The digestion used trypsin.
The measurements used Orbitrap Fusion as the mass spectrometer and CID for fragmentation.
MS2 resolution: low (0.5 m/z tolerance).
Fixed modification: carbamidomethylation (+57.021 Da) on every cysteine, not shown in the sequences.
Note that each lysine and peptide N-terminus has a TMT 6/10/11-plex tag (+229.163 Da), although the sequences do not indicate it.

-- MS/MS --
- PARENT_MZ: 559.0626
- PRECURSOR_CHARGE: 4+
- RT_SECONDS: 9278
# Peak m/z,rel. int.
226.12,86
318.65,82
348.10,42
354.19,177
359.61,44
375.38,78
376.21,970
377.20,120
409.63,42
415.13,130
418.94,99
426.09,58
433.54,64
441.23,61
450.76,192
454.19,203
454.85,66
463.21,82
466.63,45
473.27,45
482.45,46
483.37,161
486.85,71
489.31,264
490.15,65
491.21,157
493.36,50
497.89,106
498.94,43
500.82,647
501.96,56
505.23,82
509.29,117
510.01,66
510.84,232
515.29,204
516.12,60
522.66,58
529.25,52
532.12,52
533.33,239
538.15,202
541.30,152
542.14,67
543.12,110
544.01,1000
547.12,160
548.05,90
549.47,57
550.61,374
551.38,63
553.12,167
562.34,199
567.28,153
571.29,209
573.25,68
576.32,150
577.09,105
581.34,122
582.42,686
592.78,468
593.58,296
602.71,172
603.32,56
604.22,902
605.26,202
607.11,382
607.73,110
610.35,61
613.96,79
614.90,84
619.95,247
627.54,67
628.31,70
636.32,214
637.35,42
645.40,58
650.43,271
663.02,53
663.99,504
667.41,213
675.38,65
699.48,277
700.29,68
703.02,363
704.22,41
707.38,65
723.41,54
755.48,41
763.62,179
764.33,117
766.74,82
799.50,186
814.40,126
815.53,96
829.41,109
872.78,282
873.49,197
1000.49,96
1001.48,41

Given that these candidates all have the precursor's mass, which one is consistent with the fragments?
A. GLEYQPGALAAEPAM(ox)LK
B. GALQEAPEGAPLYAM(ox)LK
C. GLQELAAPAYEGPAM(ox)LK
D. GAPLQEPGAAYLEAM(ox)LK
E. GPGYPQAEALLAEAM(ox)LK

GPGYPQAEALLAEAM(ox)LK, option E. Matches (b and y ions) = 8 for A, 10 for B, 7 for C, 10 for D and 18 for E.

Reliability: very high
Annotation: y1 = 376.21, y2 = 489.31, y3 = 636.32, y4 = 707.38, y8++ = 567.28, y9++ = 602.71, y10++ = 667.41, y11++ = 703.02, y12++ = 766.74, b3 = 441.23, b4 = 604.22, b6 = 829.41, b8++ = 515.29, b9++ = 550.61, b10++ = 607.11, b11++ = 663.99, b12++ = 699.48, b14++ = 799.50, y1 isotope = 377.20, y2 isotope = 490.15, b4 isotope = 605.26, y3 isotope = 637.35